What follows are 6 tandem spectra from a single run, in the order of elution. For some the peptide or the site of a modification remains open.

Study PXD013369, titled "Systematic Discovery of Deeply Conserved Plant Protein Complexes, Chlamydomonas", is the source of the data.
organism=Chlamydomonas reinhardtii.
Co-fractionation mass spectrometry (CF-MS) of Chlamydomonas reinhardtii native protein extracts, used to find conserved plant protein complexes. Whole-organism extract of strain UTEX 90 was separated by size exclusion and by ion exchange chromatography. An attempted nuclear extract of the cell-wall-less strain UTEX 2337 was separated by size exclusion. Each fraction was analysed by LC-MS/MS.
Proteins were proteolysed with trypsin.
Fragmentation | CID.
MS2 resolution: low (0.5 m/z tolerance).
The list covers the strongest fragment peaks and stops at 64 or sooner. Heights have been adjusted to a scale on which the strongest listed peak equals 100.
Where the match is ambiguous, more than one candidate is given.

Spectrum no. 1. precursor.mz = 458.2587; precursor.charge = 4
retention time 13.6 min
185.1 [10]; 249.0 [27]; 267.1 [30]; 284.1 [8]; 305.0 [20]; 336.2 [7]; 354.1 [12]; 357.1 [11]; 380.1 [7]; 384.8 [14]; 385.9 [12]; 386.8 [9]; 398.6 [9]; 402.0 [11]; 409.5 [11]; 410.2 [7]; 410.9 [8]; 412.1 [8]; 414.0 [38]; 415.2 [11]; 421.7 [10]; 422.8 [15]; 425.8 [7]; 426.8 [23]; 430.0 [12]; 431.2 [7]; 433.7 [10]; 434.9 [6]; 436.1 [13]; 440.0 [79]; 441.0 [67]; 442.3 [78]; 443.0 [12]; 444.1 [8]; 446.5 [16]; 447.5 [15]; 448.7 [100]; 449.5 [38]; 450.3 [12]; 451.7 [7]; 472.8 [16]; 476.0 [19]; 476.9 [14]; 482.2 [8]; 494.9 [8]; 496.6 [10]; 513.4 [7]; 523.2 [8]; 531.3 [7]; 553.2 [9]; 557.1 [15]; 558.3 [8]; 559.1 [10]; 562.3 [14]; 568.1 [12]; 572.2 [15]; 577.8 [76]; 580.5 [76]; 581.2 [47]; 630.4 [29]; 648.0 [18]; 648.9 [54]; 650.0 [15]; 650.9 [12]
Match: none found

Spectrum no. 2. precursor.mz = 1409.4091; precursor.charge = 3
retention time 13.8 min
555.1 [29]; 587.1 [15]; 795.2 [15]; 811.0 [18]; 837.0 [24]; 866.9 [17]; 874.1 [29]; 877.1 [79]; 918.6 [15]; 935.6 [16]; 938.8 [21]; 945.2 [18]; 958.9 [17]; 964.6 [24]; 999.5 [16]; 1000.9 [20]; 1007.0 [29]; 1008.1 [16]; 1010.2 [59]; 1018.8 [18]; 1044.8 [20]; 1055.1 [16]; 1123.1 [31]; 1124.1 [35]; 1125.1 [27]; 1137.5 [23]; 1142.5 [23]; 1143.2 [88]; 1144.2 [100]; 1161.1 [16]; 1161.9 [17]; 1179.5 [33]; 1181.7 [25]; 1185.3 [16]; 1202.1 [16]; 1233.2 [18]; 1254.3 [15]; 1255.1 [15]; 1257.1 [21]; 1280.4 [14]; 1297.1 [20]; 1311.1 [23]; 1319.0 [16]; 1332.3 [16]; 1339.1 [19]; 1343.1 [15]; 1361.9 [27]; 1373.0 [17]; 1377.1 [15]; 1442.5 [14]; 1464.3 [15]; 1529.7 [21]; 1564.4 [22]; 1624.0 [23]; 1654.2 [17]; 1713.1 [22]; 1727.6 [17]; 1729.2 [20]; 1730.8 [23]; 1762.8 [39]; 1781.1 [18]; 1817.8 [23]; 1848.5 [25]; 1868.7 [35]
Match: unassigned

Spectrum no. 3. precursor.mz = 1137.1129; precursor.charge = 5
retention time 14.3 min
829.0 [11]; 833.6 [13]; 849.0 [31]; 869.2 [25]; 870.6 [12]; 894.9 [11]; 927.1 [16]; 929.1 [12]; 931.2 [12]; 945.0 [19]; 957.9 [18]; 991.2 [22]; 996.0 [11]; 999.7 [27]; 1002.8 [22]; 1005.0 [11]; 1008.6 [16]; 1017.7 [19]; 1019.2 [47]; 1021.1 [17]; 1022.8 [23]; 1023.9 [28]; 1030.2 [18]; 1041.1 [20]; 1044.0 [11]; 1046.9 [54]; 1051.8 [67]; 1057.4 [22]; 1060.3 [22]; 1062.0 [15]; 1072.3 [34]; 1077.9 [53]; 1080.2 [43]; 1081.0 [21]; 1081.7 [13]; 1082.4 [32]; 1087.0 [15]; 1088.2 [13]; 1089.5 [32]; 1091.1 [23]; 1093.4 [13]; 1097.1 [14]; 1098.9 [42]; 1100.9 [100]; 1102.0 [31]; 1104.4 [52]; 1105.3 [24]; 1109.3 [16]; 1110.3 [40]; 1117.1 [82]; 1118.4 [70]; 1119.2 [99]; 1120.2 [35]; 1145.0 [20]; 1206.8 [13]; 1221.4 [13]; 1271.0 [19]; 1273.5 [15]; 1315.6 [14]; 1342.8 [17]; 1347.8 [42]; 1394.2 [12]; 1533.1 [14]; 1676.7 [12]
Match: not identified

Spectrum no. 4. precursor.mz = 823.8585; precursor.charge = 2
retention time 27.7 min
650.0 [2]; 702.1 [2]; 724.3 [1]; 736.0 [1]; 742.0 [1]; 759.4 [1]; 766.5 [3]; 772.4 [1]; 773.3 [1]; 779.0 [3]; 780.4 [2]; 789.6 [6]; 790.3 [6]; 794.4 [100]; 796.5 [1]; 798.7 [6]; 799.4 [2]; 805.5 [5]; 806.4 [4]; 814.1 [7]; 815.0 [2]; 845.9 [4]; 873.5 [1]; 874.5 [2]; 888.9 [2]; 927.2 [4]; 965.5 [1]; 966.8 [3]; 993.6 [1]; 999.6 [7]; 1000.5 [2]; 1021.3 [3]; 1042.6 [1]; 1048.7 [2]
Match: unidentified

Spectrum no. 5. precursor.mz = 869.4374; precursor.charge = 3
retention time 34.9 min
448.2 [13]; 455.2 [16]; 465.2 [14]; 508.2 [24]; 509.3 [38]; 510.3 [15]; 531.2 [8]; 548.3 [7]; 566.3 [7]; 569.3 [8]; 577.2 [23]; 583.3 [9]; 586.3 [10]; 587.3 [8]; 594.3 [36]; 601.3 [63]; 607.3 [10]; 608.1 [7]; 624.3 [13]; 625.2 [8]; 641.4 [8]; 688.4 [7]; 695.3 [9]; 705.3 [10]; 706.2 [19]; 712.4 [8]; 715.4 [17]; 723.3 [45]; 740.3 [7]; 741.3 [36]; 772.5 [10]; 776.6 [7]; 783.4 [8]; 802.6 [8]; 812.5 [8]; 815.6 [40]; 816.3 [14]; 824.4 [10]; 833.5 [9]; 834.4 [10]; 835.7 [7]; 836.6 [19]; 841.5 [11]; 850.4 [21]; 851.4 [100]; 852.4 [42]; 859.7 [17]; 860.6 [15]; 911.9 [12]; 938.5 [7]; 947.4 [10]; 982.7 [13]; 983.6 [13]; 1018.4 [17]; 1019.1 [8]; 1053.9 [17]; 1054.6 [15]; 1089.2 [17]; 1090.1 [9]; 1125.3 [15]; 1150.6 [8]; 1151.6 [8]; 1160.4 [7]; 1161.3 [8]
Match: unassigned

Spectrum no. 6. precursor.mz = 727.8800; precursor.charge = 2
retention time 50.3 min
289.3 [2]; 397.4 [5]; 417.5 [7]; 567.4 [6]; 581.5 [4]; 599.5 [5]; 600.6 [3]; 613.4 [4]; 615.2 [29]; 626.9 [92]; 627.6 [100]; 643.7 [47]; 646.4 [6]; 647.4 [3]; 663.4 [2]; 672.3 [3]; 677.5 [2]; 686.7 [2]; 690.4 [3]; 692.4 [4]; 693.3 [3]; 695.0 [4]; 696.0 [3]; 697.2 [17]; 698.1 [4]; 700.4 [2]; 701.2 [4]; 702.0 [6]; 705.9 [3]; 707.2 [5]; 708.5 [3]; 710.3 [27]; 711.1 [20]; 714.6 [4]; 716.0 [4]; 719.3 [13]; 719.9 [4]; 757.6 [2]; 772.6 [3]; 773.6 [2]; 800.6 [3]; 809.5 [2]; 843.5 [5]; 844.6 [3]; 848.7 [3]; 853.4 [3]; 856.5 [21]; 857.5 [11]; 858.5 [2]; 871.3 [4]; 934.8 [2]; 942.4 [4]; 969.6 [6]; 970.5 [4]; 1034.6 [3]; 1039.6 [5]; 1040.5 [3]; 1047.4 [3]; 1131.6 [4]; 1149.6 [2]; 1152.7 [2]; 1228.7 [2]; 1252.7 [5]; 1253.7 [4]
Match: TTPGELPLPWSEK
ID confidence: 0.60
Next best: another sequence or form, probability 0.40
Labelled peaks: y5 646.4; y7 856.5; y8 969.6; y11 1252.7; y11 2+ 626.9; b6 599.5; b8 809.5; b6 13C 600.6; y5 13C 647.4; y7 13C 857.5; y8 13C 970.5; y11 13C 1253.7